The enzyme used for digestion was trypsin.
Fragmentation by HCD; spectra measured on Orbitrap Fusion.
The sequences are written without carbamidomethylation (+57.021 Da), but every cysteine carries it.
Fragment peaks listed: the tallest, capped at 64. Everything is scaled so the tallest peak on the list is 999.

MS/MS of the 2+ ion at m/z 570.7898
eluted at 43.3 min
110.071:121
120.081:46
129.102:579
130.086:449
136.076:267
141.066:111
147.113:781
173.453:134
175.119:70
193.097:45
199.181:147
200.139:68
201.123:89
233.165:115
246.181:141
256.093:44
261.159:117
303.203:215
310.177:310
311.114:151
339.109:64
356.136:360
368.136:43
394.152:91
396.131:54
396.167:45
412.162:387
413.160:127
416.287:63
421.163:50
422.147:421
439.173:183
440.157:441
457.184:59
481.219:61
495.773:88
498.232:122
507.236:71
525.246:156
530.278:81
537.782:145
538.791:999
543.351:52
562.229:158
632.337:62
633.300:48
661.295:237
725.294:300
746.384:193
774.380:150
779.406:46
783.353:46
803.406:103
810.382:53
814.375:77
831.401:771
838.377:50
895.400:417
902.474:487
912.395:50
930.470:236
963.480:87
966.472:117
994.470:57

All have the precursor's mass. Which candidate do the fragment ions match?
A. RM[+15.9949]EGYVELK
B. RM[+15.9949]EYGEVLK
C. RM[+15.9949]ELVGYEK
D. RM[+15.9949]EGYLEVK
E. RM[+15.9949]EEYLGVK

The answer is E.

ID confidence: high
Annotated peaks: 538.791: precursor-CH4SO++; 147.113: y1+; 831.401: b7-CH4SO+; 129.102: y1-H2O+; 130.086: y1-NH3+; 895.400: b7+; 725.294: b5+; 136.076: Y immonium; 661.295: b5-CH4SO+; 930.470: b8-CH4SO+; 303.203: y3+; 562.229: b4+; 774.380: b6-CH4SO+; 246.181: y2+; 498.232: b4-CH4SO+; 966.472: a8+; 416.287: y4+; 994.470: b8+; 810.382: a6+; 838.377: b6+